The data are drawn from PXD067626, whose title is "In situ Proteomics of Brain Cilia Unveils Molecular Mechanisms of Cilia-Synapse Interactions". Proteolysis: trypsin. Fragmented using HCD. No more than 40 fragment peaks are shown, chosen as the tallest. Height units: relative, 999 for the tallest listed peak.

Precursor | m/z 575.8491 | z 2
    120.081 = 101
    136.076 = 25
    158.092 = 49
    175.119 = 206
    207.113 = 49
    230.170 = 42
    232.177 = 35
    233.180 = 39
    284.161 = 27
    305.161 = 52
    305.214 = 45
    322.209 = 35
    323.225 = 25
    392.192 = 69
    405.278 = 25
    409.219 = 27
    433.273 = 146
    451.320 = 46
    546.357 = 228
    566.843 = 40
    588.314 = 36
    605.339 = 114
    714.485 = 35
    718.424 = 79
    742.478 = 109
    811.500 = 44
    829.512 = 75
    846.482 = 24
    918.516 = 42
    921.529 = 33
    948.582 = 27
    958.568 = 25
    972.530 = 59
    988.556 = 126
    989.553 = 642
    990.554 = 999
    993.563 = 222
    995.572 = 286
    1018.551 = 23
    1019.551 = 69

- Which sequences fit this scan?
  [+304.2071]-QLPVSFR
Estimated confidence: near certain, 99%
Lower-ranked matches: n/a

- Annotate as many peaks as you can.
  120.081 [imm F], 158.092 [y1-NH3], 175.119 [y1], 284.161 [int(PVS)], 305.161 [y2-NH3], 305.214 [intact tag], 392.192 [y3-NH3], 405.278 [a1], 409.219 [y3], 433.273 [b1], 546.357 [b2], 566.843 [parent-H2O++], 588.314 [y5-NH3], 605.339 [y5], 714.485 [a4], 718.424 [y6], 742.478 [b4], 811.500 [b5-H2O], 829.512 [b5], 958.568 [b6-H2O]

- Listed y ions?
  y1, y3, y5 and y6.

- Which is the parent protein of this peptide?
  U5 small nuclear ribonucleoprotein 200 kDa helicase (Snrnp200, Q6P4T2), residues 1281 to 1287.

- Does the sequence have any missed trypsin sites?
  There are none.